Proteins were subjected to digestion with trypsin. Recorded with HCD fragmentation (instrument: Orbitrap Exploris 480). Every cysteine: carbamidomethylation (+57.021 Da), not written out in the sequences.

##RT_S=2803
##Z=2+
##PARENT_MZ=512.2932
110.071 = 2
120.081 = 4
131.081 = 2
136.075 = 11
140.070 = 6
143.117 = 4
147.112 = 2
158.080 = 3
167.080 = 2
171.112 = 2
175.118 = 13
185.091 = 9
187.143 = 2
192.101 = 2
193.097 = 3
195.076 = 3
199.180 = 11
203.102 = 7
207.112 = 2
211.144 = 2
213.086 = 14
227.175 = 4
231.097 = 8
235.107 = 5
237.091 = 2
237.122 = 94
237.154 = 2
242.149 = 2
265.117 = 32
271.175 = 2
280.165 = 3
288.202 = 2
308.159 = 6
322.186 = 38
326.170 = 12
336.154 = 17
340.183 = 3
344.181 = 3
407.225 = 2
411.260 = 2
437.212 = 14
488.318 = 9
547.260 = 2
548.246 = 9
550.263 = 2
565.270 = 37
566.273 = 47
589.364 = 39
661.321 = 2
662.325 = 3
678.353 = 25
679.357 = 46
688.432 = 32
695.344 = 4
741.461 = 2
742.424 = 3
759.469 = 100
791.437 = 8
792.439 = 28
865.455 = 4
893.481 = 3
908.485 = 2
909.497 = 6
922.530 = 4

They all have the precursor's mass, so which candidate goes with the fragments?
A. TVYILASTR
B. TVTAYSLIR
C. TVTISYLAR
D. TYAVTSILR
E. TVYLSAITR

Option: D; peptide: TYAVTSILR. Count of matched b and y ions: 2 for A, 4 for B, 2 for C, 9 for D and 2 for E.

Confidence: secure
Fragment assignments: y7 at 759.469, a2 at 237.122, y5 at 589.364, b2 at 265.117, y6 at 688.432, b3 at 336.154, y1 at 175.118, imm Y at 136.075, IL-CO internal at 199.180, y4 at 488.318, a3 at 308.159, YA internal at 235.107, IL internal at 227.175, y8 at 922.530, AV-CO internal at 143.117, AV internal at 171.112, y7-H2O at 741.461, y2-NH3 at 271.175, YA-CO internal at 207.112, y2 at 288.202